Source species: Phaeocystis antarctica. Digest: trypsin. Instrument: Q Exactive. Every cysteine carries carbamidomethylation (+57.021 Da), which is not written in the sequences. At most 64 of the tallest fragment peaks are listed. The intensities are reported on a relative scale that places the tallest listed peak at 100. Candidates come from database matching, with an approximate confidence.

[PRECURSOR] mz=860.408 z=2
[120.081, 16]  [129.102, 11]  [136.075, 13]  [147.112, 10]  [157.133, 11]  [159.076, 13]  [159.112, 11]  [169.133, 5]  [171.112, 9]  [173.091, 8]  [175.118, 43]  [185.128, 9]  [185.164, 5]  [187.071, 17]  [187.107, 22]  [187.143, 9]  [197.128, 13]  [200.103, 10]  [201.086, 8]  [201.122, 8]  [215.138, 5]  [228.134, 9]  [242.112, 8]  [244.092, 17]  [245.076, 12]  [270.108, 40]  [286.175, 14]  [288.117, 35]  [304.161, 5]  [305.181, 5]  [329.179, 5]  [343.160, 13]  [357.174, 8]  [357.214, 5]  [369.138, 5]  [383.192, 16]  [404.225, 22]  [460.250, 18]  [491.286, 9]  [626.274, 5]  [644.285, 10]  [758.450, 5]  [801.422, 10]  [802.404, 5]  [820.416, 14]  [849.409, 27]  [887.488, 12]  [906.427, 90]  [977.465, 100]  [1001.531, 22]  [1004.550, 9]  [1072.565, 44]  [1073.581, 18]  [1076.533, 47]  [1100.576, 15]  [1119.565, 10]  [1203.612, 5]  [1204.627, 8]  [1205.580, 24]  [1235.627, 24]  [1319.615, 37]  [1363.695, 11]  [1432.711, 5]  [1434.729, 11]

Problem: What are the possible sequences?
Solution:
1. DATLNEVAGPYEGLDR, probability 99%

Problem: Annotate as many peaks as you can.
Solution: Imm-Y = 136.075, a2 = 159.076, int. VA = 171.112, int. AT = 173.091, y1 = 175.118, b2 = 187.071, int. TL-CO = 187.143, int. TL-H2O = 197.128, int. TL = 215.138, int. LN = 228.134, int. NE = 244.092, b3-H2O = 270.108, b3 = 288.117, int. TLN = 329.179, int. NEV = 343.160, int. LNE = 357.174, b4-H2O = 383.192, y4 = 460.250, b6-H2O = 626.274, b6 = 644.285, y7 = 849.409, y8 = 906.427, y9 = 977.465, y10 = 1076.533, y11 = 1205.580, y12 = 1319.615, y13 = 1432.711
Looks chimeric with: SVVAQYNAEQLITQR (2+), giving b2 = 187.107, b3 = 286.175, b4 = 357.214, y3 = 404.225, y6 = 758.450, y7 = 887.488, y9 = 1072.565, y10 = 1235.627, y11 = 1363.695, y12 = 1434.729